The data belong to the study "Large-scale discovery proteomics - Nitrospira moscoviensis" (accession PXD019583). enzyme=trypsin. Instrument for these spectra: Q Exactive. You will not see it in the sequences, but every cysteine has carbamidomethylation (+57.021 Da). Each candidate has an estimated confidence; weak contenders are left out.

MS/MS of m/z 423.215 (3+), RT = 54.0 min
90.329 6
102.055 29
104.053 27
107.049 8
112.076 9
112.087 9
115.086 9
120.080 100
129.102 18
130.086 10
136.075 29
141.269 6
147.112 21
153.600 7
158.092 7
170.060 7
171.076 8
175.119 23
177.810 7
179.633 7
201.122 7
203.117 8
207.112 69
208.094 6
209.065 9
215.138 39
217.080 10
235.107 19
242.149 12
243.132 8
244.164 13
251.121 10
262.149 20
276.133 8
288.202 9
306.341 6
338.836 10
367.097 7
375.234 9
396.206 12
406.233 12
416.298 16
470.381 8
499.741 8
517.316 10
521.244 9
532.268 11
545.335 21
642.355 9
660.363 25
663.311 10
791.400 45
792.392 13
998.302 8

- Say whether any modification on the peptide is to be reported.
  Negative.

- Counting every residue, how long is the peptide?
  10 residues long.

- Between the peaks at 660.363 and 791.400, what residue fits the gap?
  The observed gap, 131.037, agrees with the residue mass of methionine (M), 131.040.

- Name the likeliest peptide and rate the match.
  LESFMDELRK
ID confidence: very strong, 99%

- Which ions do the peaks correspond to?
  147.112 y1
416.298 y3
545.335 y4
660.363 y5
791.400 y6
396.206 y6++
243.132 b2
129.102 y1-H2O
130.086 y1-NH3
642.355 y5-H2O
215.138 a2
102.055 immonium E
104.053 immonium M
112.087 immonium R-NH3
120.080 immonium F